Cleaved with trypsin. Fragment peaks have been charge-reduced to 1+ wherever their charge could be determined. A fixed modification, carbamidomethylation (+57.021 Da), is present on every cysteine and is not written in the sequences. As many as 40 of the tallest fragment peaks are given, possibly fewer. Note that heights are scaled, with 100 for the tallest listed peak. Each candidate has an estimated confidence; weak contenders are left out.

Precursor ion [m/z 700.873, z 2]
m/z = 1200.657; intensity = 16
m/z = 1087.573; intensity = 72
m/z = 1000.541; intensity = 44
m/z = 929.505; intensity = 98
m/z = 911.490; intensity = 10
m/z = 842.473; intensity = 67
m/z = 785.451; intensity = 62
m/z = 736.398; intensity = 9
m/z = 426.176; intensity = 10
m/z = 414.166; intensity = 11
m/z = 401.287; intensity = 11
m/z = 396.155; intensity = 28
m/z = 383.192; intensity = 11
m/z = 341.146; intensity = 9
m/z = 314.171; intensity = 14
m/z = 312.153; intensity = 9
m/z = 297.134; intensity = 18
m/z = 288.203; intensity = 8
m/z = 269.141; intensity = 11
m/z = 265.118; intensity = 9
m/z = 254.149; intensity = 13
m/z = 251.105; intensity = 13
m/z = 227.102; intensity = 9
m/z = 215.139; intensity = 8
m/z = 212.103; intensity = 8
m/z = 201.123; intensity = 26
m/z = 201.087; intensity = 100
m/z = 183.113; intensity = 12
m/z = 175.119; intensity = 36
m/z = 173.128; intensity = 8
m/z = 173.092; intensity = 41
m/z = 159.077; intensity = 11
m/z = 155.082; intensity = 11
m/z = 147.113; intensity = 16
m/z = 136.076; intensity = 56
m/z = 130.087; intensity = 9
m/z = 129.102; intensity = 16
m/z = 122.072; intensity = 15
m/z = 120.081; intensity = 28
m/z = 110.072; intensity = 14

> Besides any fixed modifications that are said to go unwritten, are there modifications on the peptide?
No reportable modification.

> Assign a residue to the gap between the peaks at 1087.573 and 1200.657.
Delta = 113.084; match: leucine or isoleucine (L/I) (residue mass 113.084).

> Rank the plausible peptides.
AELSASGPSAELLR, secure, 99%

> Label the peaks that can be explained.
b2 (201.09); y9 (929.51); y11 (1087.57); y8 (842.47); y7 (785.45); y10 (1000.54); a2 (173.09); y1 (175.12); internal-LS (201.12); y12 (1200.66); b3 (314.17); internal-LS-H2O (183.11); y3 (401.29); b4-H2O (383.19); internal-SA (159.08); internal-GP (155.08); y9-H2O (911.49); internal-LS-CO (173.13); y2 (288.20)